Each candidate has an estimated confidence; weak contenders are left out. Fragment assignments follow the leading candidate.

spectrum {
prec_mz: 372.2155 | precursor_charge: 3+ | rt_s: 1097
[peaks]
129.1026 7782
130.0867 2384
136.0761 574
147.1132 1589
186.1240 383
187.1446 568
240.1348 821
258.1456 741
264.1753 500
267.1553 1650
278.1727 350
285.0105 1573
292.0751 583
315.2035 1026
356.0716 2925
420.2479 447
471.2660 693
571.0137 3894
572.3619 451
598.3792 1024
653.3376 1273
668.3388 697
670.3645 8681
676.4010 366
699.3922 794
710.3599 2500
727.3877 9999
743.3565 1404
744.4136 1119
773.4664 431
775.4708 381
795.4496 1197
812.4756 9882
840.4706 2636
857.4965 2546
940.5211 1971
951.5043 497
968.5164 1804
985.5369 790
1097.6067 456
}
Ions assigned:
129.1026,y1-H2O
130.0867,y1-NH3
147.1132,y1
258.1456,y2-NH3
278.1727,b4²⁺
653.3376,b5-NH3
670.3645,b5
699.3922,a6
710.3599,b6-NH3
727.3877,b6
812.4756,a7
840.4706,b7
940.5211,y8-H2O
951.5043,b8-NH3
Candidate: RLREDGIQK
Reliability: secure, 99%
Calculated monoisotopic mass: 1113.6255 Da
Bonds covered: 5 of 8
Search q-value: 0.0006
Protein: AH receptor-interacting protein (AIP, O00170)
Taxon: Homo sapiens
Residues whose order the peaks leave open: R1-E4

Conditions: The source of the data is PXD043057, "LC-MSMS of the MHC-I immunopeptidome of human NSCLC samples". Derived from Homo sapiens. The sample: material: lung tumor tissue; clinical group: non-small cell lung carcinoma; extract: MHC class I immunoprecipitation (W6/32), eluted peptides. Take into account that no protease digestion was applied to these peptides. The data come from orbitrap.